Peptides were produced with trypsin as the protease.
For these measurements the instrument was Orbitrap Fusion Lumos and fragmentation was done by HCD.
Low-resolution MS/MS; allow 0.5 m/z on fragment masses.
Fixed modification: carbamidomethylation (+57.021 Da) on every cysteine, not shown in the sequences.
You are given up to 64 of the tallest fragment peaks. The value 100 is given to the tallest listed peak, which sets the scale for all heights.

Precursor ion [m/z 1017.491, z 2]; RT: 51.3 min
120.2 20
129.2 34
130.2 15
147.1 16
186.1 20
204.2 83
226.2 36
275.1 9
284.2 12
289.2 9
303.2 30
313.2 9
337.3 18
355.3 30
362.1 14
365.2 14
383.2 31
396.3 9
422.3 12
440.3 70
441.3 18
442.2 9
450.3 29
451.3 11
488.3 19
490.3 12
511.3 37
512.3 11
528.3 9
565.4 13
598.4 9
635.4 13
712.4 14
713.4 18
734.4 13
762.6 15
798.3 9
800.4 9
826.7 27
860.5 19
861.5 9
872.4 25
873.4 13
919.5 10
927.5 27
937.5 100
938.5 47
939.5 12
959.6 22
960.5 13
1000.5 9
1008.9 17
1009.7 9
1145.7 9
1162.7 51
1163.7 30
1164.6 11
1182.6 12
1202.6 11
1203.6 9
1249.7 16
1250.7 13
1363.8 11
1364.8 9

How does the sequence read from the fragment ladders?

Precursor: m/z 1017.491; charge: 2+; neutral mass: 2032.967 Da.

y series, read from the C-terminus, beginning at water plus a proton (19.018):
y1 147.1: +128.1 = K/Q
y2 204.2: +57.1 = G
y3 303.2: +99.0 = V
y4 450.3: +147.1 = F
y5 565.4: +115.1 = D
y6 712.4: +147.0 = F
y(n) 937.5: +225.1 = a gap, perhaps K/Q + P
y(n) 1162.7: +225.2 = a gap, perhaps K/Q + P
y(n) 1249.7: +87.0 = S
y(n) 1363.8: +114.1 = N
The whole peptide (MH+) lies 670.2 above the last y ion, matching a gap, left open

The b series goes from the N-terminus, and its starting value is a proton (1.007):
b(n) 284.2: +283.2 = a gap, perhaps P + W
b(n) 383.2: +99.0 = V
b(n) 440.3: +57.1 = G
b(n) 511.3: +71.0 = A
b(n) 872.4: +361.1 = a gap, left open

Joining the ladders at b 511.3 and y 1363.8: 159.9 = C(+57.02)

Putting the steps together: [283.2]VGACNS[225.2][225.1]FDFVG(K/Q). This is not a full sequence.

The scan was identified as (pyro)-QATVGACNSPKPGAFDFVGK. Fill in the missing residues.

(pyro)-QAT accounts for the 283.2 gap (calc. 283.117).
PK accounts for the 225.2 gap (calc. 225.148).
PGA accounts for the 225.1 gap (calc. 225.111).
Whole peptide: calculated 2032.968 Da, measured 2032.967.

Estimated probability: 99%
Identified fragments: y1 +K at 147.1, y2 +G at 204.2, y3 +V at 303.2, y4 +F at 450.3, y5 +D at 565.4, y6 +F at 712.4, y9 +PGA at 937.5, y11 +PK at 1162.7, y12 +S at 1249.7, y13 +N at 1363.8, y14++ +C at 762.6, y16++ +GA at 826.7, b3 +(pyro)-QAT at 284.2, b4 +V at 383.2, b5 +G at 440.3, b6 +A at 511.3, b9 +CNS at 872.4, y1-H2O at 129.2, y2-H2O at 186.1, y9-H2O at 919.5, b4-H2O at 365.2, b5-H2O at 422.3, a4 at 355.3, imm. F at 120.2, b5 isotope at 441.3, y4 isotope at 451.3, b6 isotope at 512.3, b9 isotope at 873.4, y9 isotope at 938.5, y11 isotope at 1163.7, y12 isotope at 1250.7, y13 isotope at 1364.8